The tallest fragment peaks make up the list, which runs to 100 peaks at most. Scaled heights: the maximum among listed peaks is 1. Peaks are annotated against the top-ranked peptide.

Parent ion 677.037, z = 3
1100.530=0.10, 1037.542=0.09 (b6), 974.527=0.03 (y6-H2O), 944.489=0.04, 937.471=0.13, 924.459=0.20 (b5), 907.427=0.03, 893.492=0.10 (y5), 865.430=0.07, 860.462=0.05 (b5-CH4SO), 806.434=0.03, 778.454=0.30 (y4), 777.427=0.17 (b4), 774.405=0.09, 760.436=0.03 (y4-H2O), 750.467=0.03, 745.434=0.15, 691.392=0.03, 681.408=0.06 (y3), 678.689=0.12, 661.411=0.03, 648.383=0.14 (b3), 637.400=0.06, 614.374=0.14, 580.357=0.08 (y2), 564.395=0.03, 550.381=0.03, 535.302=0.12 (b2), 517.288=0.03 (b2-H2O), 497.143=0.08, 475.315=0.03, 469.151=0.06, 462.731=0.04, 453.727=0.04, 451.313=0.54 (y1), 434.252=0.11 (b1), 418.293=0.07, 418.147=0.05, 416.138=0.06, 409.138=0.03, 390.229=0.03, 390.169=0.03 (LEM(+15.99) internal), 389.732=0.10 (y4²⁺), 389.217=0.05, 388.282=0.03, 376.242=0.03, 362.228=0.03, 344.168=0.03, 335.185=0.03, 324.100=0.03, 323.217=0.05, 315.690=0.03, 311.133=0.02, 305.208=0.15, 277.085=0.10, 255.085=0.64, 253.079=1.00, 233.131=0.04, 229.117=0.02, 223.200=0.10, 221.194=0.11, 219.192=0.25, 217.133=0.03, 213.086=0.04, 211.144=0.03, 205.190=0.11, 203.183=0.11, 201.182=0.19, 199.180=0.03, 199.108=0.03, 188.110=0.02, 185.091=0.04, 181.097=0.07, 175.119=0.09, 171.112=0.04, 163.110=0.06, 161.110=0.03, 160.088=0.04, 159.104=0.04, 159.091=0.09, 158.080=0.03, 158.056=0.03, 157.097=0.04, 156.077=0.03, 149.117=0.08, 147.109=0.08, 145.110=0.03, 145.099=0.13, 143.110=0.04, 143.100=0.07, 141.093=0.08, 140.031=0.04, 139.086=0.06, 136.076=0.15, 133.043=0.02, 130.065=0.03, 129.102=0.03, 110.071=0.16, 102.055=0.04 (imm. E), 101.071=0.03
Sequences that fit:
* (+304.21)-ETLEM(+15.99)LVDPTEK(+304.21) (confidence 99%)
Backbone bonds with an ion: 11 of 11; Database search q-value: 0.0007

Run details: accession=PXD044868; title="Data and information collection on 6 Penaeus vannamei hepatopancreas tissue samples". Species: Penaeus vannamei. Hepatopancreas protein extraction, iTRAQ labelling of pooled subgroups (3 per group), LC-MS/MS on a Q Exactive HF. Experimental condition: material: hepatopancreas; treatment: white spot syndrome virus infection; time: 12 h post infection. The proteins were cleaved with trypsin. The mass spectrometer was Q Exactive HF.